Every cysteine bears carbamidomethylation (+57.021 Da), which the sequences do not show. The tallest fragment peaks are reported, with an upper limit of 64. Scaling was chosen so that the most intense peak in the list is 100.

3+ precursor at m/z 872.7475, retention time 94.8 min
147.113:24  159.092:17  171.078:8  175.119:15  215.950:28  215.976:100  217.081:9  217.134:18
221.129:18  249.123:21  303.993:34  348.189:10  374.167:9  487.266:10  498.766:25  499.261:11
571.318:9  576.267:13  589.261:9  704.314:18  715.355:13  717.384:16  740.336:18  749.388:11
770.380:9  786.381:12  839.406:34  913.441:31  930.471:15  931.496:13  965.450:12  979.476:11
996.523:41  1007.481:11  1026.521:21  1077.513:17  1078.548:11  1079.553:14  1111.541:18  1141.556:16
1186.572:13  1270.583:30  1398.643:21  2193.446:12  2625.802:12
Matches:
1. DM[+15.9949]QHLVVWTSEYDPLANNPGWK: 0.90
Modified residues: oxidation on M2
Calculated monoisotopic mass: 2615.2115 Da
Precursor mass error: +3.5 ppm
Cleavages seen: 8 of 21
Protein match: Neuroendocrine convertase 1 (PCSK1, Q9GLR1)
Residues: 406-427
Species: Bos taurus
Precursor neutral mass: 2615.221 Da
Peak annotations: 147.11 y1, 487.27 y4, 715.36 y6, 786.38 y7, 996.52 y9, 498.77 y9^2, 1111.54 y10, 740.34 b6, 839.41 b7, 979.48 y17-H2O^2, 1007.48 b8-H2O, 159.09 imm W
Further peaks fit a co-eluting peptide: TFVQEDIYAEFVER [z=2] - 175.12 y1, 249.12 b2, 348.19 b3, 913.44 y7, 1026.52 y8, 1141.56 y9, 1398.64 y11

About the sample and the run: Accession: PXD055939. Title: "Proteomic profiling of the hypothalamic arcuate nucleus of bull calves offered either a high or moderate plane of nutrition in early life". Sample from Bos taurus. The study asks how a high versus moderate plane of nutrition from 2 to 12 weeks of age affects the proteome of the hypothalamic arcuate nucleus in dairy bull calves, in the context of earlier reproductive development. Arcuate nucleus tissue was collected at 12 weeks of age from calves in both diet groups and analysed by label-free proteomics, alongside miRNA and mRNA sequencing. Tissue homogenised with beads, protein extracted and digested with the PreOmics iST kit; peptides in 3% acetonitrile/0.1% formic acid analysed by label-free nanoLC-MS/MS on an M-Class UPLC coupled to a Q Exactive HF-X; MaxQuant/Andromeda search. Conditions of this sample: material: hypothalamic arcuate nucleus. Peptides were produced with trypsin as the protease. MS2 fragmentation method: HCD.